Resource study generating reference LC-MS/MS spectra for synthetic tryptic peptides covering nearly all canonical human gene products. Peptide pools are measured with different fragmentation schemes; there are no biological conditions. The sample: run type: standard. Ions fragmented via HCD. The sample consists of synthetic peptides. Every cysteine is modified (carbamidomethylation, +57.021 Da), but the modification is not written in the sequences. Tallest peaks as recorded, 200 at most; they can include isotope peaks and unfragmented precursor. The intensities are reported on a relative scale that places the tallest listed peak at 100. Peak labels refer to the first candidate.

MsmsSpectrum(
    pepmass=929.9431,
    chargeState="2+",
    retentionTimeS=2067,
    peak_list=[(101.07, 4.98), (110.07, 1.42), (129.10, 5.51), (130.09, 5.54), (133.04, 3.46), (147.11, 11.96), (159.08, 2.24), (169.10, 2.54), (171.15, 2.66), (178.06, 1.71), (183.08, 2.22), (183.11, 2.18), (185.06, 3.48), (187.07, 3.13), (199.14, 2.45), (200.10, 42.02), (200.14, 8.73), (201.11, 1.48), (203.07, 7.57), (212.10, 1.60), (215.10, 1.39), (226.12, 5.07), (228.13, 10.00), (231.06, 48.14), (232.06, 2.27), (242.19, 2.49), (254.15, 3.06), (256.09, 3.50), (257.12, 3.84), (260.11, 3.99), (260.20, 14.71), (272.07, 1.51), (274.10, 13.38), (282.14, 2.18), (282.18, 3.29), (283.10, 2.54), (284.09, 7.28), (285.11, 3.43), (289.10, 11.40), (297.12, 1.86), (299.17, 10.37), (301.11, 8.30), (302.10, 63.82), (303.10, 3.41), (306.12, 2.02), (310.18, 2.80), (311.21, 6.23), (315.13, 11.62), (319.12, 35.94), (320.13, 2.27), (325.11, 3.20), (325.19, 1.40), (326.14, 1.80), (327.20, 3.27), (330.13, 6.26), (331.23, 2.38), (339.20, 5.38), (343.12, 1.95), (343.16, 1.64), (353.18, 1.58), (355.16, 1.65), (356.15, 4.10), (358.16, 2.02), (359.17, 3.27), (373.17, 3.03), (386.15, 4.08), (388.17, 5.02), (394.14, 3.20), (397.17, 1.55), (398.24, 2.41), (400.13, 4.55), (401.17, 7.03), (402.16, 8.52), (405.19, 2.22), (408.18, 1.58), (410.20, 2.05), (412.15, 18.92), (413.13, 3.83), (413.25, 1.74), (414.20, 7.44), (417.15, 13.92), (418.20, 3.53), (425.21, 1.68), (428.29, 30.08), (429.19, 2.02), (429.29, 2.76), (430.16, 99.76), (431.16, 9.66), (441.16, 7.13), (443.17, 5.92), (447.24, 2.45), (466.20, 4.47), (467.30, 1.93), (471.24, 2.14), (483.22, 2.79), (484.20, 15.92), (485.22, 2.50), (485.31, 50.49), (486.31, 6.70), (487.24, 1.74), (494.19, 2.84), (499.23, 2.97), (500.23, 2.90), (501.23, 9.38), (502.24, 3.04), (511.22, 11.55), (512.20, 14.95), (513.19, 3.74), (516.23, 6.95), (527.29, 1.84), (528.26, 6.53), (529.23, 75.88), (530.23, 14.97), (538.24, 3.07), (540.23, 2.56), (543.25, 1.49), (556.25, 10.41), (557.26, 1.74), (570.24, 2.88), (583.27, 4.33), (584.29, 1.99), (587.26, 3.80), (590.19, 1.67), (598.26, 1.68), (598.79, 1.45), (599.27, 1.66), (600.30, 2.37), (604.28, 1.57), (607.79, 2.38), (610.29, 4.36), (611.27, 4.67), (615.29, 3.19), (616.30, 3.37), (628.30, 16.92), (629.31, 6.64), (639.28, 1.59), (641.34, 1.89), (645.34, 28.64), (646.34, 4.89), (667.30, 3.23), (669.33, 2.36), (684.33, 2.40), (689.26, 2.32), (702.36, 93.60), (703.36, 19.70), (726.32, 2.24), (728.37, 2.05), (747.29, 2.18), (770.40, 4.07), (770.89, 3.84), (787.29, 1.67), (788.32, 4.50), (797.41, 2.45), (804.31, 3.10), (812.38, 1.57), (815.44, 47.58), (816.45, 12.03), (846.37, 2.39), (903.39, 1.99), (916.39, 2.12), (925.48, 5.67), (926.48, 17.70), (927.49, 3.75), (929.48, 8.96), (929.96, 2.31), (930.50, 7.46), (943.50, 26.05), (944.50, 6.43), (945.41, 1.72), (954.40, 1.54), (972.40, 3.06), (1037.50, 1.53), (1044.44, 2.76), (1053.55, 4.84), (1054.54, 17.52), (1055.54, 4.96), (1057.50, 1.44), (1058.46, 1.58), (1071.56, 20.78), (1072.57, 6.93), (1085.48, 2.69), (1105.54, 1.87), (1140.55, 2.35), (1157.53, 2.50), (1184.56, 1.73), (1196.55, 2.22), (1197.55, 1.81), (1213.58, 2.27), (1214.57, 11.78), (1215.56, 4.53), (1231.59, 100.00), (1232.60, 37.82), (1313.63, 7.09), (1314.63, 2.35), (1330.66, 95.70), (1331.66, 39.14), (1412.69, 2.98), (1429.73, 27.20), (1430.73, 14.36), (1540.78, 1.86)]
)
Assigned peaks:
m/z 147.11: y1 +K
m/z 260.20: y2 +L
m/z 331.23: y3 +A
m/z 428.29: y4 +P
m/z 485.31: y5 +G
m/z 645.34: y6 +C
m/z 702.36: y7 +G
m/z 815.44: y8 +L
m/z 943.50: y9 +Q
m/z 1071.56: y10 +Q
m/z 1231.59: y11 +C
m/z 616.30: y11^2
m/z 1330.66: y12 +V
m/z 1429.73: y13 +V
m/z 231.06: b2 +DD
m/z 302.10: b3 +A
m/z 430.16: b4 +Q
m/z 529.23: b5 +V
m/z 628.30: b6 +V
m/z 788.32: b7 +C
m/z 916.39: b8 +Q
m/z 1044.44: b9 +Q
m/z 1157.53: b10 +L
m/z 129.10: y1-H2O
m/z 130.09: y1-NH3
m/z 242.19: y2-H2O
m/z 926.48: y9-NH3
m/z 1054.54: y10-NH3
m/z 607.79: y11-NH3^2
m/z 1313.63: y12-NH3
m/z 1412.69: y13-NH3
m/z 284.09: b3-H2O
m/z 412.15: b4-H2O
m/z 413.13: b4-NH3
m/z 511.22: b5-H2O
m/z 512.20: b5-NH3
m/z 611.27: b6-NH3
m/z 203.07: a2
m/z 274.10: a3
m/z 402.16: a4
m/z 501.23: a5
m/z 600.30: a6
m/z 159.08: internal DA-CO
m/z 169.10: internal PA
m/z 171.15: internal VV-CO
m/z 187.07: internal DA
m/z 199.14: internal VV
m/z 200.10: internal AQ
m/z 226.12: internal GPA
m/z 228.13: internal QV
m/z 257.12: internal QQ
m/z 260.11: internal VC
m/z 282.18: internal PAL
m/z 289.10: internal CQ
m/z 299.17: internal AQV
m/z 315.13: internal DAQ
m/z 327.20: internal QVV
m/z 339.20: internal GPAL
m/z 359.17: internal VVC
m/z 386.15: internal CGPA
m/z 388.17: internal VCQ
m/z 398.24: internal AQVV
m/z 414.20: internal DAQV
m/z 417.15: internal CQQ
m/z 487.24: internal QVVC
m/z 516.23: internal VCQQ
m/z 101.07: imm. Q
m/z 133.04: imm. C(cam)
m/z 201.11: internal AQ isotope
m/z 232.06: b2 isotope
m/z 303.10: b3 isotope
m/z 429.29: y4 isotope
m/z 431.16: b4 isotope
m/z 486.31: y5 isotope
m/z 530.23: b5 isotope
m/z 646.34: y6 isotope
m/z 703.36: y7 isotope
m/z 816.45: y8 isotope
m/z 927.49: y9-NH3 isotope
m/z 944.50: y9 isotope
m/z 1055.54: y10-NH3 isotope
m/z 1072.57: y10 isotope
m/z 1232.60: y11 isotope
m/z 1314.63: y12-NH3 isotope
m/z 1331.66: y12 isotope
m/z 1430.73: y13 isotope
Call: DDAQVVCQQLGCGPALK (confidence 99%)
Mods: only the fixed ones
Calculated mass: 1857.8713 Da
Mass error: +0.2 ppm
Intensity explained: 78%
Measured neutral mass: 1857.872 Da
Order not shown by the fragments: none